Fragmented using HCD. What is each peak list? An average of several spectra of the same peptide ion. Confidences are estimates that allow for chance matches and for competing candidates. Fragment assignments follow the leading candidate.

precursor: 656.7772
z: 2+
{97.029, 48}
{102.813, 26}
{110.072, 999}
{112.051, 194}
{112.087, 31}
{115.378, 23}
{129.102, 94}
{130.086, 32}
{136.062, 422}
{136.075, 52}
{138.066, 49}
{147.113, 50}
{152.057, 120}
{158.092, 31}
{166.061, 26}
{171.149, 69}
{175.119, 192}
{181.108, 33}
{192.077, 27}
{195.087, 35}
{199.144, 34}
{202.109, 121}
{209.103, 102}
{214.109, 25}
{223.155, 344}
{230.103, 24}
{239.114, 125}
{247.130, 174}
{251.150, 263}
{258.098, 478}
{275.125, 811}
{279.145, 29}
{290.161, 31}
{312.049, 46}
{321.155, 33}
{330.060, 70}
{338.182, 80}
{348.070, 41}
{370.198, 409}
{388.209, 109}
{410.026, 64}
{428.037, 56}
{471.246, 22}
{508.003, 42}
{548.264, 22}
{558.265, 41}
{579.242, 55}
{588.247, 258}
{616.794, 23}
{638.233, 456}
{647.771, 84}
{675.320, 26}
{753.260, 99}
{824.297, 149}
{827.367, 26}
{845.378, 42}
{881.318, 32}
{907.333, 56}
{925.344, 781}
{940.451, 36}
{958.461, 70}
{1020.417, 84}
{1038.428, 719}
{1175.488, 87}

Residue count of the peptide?
10 amino acid residues.

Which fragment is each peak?
- 175.119: y1
- 338.182: y2
- 638.233: y4
- 753.260: y5
- 824.297: y6
- 925.344: y7
- 1038.428: y8
- 1175.488: y9
- 588.247: y9++
- 275.125: b2
- 388.209: b3
- 675.320: b6
- 158.092: y1-NH3
- 321.155: y2-NH3
- 907.333: y7-H2O
- 1020.417: y8-H2O
- 579.242: y9-H2O++
- 370.198: b3-H2O
- 471.246: b4-H2O
- 247.130: a2
- 647.771: precursor-H2O++
- 223.155: int HI-CO
- 251.150: int HI
- 110.072: imm H
- 112.087: imm R-NH3
- 136.075: imm Y

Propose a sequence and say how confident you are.
* HHITADGY(ph)YR (prob. 98%)

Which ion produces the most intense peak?
m/z 110.072 corresponds to imm H, i.e. the immonium ion of histidine.